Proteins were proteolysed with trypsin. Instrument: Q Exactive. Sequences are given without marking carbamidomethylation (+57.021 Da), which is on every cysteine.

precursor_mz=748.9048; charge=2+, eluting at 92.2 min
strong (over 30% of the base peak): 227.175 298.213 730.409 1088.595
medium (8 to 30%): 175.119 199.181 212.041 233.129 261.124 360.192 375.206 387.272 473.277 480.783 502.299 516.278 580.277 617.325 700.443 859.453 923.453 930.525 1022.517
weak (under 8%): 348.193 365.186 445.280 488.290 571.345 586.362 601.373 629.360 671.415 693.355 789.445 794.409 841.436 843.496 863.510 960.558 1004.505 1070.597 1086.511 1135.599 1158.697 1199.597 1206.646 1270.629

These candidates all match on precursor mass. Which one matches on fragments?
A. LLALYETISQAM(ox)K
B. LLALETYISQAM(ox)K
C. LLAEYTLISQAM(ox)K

The answer is A. Matches (b and y ions) = 10 for A, 8 for B and 7 for C.

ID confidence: 99%
Marked peaks:
199.181 a2
227.175 b2
298.213 b3
348.193 internal ALY
365.186 y3
516.278 y5-64
580.277 y5
629.360 y6-64
693.355 y6
730.409 y7-64
794.409 y7
859.453 y8-64
923.453 y8
1022.517 y9-64
1086.511 y9
1135.599 y10-64
1199.597 y10
1270.629 y11